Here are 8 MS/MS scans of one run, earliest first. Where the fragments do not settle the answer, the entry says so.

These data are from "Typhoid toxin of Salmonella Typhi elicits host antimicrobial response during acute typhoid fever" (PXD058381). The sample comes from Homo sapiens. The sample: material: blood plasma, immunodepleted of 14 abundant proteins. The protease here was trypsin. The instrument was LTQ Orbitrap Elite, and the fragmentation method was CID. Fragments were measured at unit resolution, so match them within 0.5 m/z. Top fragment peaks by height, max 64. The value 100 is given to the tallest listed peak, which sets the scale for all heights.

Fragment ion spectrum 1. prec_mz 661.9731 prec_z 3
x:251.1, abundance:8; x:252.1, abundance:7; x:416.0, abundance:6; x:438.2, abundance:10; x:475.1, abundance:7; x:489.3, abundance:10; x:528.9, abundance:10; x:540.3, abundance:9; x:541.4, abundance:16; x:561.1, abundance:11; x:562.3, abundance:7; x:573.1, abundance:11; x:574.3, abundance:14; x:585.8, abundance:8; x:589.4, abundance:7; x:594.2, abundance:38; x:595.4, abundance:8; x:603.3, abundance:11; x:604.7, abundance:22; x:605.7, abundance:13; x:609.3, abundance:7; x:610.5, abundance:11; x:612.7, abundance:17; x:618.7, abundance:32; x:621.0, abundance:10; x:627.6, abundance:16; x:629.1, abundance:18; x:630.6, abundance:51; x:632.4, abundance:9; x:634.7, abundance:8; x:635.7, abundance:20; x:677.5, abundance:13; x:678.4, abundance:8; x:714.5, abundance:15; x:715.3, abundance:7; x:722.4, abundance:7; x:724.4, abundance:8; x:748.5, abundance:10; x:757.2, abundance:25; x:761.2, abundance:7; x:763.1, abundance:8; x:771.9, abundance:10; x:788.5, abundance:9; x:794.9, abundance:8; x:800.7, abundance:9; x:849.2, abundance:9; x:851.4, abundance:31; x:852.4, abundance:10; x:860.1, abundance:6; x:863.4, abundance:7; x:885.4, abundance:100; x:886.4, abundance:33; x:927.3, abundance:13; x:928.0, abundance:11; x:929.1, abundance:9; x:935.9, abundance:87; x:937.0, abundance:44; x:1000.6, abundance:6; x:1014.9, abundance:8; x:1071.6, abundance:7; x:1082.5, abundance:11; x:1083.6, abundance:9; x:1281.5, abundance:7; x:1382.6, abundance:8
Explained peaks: no ion series assigned
Leading candidate: unknown
Neutral mass: 1982.897 Da

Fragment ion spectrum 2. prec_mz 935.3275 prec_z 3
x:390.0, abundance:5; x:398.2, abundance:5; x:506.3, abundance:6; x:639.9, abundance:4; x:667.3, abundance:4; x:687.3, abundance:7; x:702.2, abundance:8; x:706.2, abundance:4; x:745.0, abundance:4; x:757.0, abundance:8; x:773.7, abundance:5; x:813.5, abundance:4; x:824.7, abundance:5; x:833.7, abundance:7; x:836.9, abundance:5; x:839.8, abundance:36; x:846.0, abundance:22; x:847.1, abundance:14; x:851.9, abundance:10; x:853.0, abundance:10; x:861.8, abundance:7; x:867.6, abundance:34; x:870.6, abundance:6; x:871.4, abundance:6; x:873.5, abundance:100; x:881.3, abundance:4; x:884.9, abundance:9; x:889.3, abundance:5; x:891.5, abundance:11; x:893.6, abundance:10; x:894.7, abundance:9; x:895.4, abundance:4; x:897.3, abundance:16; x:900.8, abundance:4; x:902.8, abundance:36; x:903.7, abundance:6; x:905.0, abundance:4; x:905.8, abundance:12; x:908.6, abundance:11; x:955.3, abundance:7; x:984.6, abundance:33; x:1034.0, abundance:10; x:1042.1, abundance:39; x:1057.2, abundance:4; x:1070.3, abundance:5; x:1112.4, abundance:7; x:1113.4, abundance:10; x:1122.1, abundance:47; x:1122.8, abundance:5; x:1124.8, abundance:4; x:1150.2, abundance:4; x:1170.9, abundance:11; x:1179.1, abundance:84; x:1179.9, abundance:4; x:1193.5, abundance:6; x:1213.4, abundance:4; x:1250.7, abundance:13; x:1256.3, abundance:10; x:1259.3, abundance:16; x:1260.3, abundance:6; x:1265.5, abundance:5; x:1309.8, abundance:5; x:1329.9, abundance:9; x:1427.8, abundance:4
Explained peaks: 506.3 = y4, 955.3 = y7, 1265.5 = y9, 846.0 = y12++, 902.8 = y13++, 984.6 = y14++, 1042.1 = y15++, 1122.1 = y16++, 1179.1 = y17++, 1259.3 = y18++, 839.8 = y18+++, 873.5 = y19+++, 897.3 = y20+++, 851.9 = b13++, 1329.9 = b20++, 1256.3 = b19++ or b10-H2O
Leading candidate: DATC(cam)NC(cam)DYNC(cam)QHYM(ox)EC(cam)C(cam)PDFK
Assignment confidence: confident, 99%
Also possible: none
PTMs: carbamidomethylation on C4, carbamidomethylation on C6, carbamidomethylation on C10, oxidation on M14, carbamidomethylation on C16 and carbamidomethylation on C17
Neutral mass: 2802.961 Da

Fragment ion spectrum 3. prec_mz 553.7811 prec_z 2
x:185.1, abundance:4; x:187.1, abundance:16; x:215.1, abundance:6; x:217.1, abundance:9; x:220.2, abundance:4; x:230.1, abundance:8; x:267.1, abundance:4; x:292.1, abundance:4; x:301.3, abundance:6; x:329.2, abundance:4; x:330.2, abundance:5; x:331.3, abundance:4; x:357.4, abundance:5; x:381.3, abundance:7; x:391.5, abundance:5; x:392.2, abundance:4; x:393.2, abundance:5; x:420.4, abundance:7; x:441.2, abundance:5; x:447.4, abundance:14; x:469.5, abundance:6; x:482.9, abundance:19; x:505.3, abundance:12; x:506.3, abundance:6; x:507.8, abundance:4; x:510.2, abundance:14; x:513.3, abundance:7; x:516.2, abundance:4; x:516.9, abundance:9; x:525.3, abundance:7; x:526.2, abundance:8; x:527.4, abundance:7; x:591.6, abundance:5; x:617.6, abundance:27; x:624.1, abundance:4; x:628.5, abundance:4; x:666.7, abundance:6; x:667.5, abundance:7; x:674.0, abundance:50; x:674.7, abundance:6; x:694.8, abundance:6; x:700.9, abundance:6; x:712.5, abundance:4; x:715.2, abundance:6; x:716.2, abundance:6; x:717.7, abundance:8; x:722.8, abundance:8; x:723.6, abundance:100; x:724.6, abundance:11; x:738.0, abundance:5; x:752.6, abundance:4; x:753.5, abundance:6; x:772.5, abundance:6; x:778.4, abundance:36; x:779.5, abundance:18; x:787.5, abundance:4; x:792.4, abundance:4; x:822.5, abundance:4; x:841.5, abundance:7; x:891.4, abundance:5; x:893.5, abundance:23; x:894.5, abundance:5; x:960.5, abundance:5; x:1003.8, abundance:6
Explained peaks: 392.2 = y4, 505.3 = y5, 778.4 = y7, 329.2 = b4, 715.2 = b7, 960.5 = b10, 841.5 = b9-H2O, 779.5 = y7 isotope
Leading candidate: DGGVC(cam)LLSGTK
Assignment confidence: leaning, 65%
Also possible: another sequence or form - doubtful, 35%
Neutral mass: 1105.548 Da

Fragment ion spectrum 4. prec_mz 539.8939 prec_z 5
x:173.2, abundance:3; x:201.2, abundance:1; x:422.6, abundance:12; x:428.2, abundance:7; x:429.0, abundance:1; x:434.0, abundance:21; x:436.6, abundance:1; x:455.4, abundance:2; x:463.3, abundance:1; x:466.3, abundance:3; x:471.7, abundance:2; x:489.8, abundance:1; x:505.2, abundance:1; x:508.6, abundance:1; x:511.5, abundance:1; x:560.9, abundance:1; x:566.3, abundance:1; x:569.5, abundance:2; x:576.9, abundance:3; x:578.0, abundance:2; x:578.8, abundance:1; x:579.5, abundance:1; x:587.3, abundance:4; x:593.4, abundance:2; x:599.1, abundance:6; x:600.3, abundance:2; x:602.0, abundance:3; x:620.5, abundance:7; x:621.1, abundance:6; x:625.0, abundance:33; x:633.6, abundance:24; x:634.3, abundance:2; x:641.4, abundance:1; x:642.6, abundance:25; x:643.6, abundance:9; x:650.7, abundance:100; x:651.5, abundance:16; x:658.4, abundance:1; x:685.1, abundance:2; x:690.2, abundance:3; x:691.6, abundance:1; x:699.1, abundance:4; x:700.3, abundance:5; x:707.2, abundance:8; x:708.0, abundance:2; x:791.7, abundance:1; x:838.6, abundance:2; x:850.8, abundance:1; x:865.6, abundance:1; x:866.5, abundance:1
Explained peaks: 602.0 = y10++, 650.7 = y11++, 434.0 = y11+++, 707.2 = y12++, 642.6 = b11++, 699.1 = b12++, 633.6 = b11-H2O++, 173.2 = a2
Leading candidate: SITC(cam)IHGVWTQLPQC(cam)VAIDKLKK
Assignment confidence: fairly confident, 90%
Also possible: none
PTMs: carbamidomethylation on C4 and carbamidomethylation on C15
Neutral mass: 2694.433 Da

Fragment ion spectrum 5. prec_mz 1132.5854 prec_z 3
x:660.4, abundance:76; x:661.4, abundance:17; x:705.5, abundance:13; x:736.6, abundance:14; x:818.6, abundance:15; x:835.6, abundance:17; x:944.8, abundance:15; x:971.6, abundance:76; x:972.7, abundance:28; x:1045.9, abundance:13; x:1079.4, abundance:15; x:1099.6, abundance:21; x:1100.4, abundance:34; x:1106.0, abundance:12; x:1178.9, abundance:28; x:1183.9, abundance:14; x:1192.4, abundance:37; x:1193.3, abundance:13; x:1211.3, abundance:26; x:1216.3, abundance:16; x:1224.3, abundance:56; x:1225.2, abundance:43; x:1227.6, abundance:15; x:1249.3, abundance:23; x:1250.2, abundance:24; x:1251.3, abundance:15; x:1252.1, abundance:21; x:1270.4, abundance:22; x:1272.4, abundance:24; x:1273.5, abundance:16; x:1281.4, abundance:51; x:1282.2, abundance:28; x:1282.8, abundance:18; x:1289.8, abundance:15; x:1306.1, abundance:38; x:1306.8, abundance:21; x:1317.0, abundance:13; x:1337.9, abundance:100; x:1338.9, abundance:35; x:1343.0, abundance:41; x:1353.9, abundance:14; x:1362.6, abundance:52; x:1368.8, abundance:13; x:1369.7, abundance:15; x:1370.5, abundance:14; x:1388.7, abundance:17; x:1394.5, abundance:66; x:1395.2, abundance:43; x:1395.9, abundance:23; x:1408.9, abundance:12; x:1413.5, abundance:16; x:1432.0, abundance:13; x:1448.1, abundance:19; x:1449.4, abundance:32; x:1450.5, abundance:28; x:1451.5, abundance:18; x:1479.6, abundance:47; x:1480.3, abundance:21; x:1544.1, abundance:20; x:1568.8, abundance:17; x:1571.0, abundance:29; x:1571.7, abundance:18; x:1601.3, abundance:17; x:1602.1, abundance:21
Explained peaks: 660.4 = y6, 971.6 = y9, 1099.6 = y10, 944.8 = y17++, 1045.9 = y19++, 1224.3 = y22++, 1281.4 = y23++, 1337.9 = y24++, 1394.5 = y25++, 1479.6 = y27++, 835.6 = b8, 1368.8 = b25++, 705.5 = b7-NH3, 661.4 = y6 isotope, 972.7 = y9 isotope
Leading candidate: VPNQGIIINPM(ox)LSDETNIC(cam)NGKPVDGLTTLR
Assignment confidence: fairly confident, 90%
Also possible: none
PTMs: oxidation on M11 and carbamidomethylation on C19
Neutral mass: 3394.734 Da

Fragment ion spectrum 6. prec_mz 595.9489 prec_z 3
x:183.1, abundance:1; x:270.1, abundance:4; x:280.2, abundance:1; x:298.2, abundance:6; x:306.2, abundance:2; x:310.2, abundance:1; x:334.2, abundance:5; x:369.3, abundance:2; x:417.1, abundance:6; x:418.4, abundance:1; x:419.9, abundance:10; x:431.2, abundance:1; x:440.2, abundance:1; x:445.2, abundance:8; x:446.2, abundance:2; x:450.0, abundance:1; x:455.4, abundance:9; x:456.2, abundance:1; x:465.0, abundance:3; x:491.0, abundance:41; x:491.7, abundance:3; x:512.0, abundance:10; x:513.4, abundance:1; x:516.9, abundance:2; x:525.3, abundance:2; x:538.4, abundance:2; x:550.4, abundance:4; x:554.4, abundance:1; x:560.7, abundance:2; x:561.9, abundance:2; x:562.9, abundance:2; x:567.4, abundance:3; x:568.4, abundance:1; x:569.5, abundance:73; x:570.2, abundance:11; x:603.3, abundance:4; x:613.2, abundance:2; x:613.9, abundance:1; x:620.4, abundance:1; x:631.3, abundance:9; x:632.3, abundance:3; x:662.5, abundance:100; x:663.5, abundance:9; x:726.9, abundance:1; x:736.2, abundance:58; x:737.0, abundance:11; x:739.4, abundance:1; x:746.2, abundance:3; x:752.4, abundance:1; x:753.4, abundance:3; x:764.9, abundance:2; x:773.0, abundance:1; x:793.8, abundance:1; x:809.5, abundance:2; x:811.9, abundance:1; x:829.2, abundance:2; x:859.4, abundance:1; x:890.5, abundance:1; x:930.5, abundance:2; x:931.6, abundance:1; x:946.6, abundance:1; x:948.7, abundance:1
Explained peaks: 419.9 = y7++, 455.4 = y8++, 512.0 = y9++, 569.5 = y10++, 662.5 = y11++, 736.2 = y12++, 491.0 = y12+++, 829.2 = y13++, 445.2 = b3-H2O, 631.3 = b4-H2O, 746.2 = b5-H2O, 930.5 = b7-H2O, 446.2 = b3-H2O isotope, 632.3 = b4-H2O isotope, 931.6 = b7-H2O isotope
Leading candidate: EWFWDLATGTM(ox)KER
Assignment confidence: confident, 99%
Also possible: none
PTMs: oxidation on M11
Neutral mass: 1784.825 Da

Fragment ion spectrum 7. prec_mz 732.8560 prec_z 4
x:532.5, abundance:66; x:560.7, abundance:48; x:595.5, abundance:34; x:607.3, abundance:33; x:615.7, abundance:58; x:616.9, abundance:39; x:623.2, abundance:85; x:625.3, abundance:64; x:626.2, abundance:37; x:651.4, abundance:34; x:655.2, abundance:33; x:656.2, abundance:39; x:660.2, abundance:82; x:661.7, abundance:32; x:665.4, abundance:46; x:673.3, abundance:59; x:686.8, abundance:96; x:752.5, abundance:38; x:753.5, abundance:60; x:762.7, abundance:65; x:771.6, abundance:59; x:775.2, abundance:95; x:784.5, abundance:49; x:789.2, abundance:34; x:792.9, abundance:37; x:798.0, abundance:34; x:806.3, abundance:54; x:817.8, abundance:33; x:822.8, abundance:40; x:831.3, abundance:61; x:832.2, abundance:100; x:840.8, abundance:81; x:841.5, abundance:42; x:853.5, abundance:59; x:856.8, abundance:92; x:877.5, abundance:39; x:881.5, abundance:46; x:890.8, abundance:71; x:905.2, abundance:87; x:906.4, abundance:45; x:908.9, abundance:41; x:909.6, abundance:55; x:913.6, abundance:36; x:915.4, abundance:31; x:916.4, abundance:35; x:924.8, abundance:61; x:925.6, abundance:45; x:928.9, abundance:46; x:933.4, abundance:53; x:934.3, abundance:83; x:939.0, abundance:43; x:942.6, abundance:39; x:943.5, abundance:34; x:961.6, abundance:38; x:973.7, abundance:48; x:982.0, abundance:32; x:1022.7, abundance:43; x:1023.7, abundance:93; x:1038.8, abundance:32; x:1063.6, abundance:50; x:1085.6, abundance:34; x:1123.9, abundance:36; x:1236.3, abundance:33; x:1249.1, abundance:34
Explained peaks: 665.4 = y6, 752.5 = y7, 853.5 = y8, 1063.6 = y10, 806.3 = y15++, 905.2 = b16++, 933.4 = b17++, 982.0 = b18++, 1038.8 = b19++
Leading candidate: FSDEGTHESQISFTIEGPLTSFGLSNK
Assignment confidence: fairly confident, 90%
Also possible: none
PTMs: none
Neutral mass: 2927.395 Da

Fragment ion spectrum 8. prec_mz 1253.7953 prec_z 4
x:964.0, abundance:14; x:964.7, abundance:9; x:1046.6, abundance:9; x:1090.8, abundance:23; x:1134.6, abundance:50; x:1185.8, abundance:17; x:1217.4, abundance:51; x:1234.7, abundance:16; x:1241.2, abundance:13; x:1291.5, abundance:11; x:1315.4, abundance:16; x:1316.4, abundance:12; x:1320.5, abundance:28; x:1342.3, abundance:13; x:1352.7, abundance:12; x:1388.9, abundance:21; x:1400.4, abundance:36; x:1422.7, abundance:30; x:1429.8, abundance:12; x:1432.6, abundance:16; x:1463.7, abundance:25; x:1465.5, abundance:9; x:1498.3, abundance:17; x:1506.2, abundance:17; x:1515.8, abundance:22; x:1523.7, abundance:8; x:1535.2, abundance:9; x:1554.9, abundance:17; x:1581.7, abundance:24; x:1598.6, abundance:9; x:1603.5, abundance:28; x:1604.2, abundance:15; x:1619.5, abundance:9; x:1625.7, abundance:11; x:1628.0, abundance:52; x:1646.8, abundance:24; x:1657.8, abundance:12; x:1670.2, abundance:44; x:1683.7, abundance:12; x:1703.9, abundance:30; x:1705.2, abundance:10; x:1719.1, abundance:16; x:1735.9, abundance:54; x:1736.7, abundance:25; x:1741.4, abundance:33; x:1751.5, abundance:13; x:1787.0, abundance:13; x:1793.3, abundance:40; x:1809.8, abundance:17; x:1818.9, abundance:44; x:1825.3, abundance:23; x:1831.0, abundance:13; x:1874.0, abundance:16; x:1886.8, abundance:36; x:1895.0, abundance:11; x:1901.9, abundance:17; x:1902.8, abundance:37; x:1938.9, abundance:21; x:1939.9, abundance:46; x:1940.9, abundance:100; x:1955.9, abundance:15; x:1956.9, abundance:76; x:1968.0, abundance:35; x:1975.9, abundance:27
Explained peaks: no ion series assigned
Leading candidate: unassigned
Neutral mass: 5011.152 Da